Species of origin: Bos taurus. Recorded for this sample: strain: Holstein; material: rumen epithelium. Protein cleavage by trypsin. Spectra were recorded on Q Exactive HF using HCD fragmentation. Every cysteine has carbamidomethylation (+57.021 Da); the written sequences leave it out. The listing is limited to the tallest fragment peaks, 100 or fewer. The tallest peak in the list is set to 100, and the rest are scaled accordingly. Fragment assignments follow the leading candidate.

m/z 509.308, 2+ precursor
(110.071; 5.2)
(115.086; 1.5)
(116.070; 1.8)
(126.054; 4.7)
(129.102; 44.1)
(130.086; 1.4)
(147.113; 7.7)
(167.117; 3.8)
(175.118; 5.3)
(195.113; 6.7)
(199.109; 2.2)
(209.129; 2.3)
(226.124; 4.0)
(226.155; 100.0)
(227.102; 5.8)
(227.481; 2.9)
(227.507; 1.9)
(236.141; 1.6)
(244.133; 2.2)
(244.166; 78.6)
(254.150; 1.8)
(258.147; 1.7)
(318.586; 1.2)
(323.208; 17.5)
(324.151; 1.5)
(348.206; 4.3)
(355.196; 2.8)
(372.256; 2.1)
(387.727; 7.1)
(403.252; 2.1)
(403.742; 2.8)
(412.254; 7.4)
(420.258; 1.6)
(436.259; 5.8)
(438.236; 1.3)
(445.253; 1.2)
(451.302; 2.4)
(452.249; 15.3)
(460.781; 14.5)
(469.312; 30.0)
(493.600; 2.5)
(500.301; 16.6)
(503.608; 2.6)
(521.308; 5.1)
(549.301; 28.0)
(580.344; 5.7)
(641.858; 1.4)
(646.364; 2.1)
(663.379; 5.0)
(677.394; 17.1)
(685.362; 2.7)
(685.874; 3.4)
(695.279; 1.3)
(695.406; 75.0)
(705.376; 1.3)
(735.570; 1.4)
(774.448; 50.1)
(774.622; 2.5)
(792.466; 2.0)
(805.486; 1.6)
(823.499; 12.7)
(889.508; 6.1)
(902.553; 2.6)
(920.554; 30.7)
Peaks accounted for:
ion	m/z
y2-H2O	226.155
y2	244.166
b7	774.448
y1-H2O	129.102
y4	469.312
b5	549.301
internal-PKP	323.208
precursor-H2O²⁺	500.301
y1	147.113
b7²⁺	387.727
y8	889.508
b8²⁺	436.259
a5	521.308
y4-H2O	451.302
y3	372.256
b6	646.364
y1-NH3	130.086
y8²⁺	445.253
Likeliest peptide: KGSLYPKPK (prob. 0.95)
Elemental formula: C48H80N12O12
Monoisotopic mass: 1016.6019 Da
Share of listed intensity explained: 59%
Bond coverage: 5 of 8
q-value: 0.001
Source protein: AT-rich interactive domain-containing protein 5A (ARID5A, Q3SWY1)
Precursor neutral mass: 1016.601 Da
Order not fixed by the main ion series: G2-Y5